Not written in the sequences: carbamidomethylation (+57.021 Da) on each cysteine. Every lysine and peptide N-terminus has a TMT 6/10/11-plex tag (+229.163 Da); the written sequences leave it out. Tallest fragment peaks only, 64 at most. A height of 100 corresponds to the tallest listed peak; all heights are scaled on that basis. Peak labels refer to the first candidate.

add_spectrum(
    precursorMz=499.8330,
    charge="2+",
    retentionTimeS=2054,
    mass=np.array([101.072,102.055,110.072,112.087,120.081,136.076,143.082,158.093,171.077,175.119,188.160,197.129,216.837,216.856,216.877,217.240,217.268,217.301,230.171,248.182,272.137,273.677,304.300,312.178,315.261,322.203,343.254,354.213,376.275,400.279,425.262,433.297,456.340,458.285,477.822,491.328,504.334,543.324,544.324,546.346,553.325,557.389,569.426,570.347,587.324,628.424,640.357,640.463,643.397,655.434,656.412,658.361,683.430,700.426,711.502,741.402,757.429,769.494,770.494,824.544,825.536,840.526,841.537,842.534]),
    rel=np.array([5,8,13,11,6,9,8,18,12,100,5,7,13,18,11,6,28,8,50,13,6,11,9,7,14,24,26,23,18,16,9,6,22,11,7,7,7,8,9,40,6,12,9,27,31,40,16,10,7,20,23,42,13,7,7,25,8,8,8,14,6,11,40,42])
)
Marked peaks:
y1: 175.12
y5: 543.32
y6: 656.41
b1: 343.25
b2: 456.34
b3: 557.39
b4: 628.42
b6: 824.54
y1-NH3: 158.09
y3-NH3: 354.21
a1: 315.26
immonium R-NH3: 112.09
cleaved tag: 230.17
ID: LLTAPVR (90%)
Mods: only the fixed ones | Mass error: +2.7 ppm | Matched intensity: 34% | Backbone bonds with an ion: 5 of 6 | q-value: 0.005 | Precursor neutral mass: 997.651 Da | Order taken from the database: P5-V6

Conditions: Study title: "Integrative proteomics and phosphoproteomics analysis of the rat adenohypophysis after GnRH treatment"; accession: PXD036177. The material is from Rattus norvegicus. Sample conditions: material: adenohypophysis; multiplexed conditions: negative control and GnRH (gonadorelin) treated. Protein digestion was performed with trypsin. Setup: Q Exactive HF, HCD.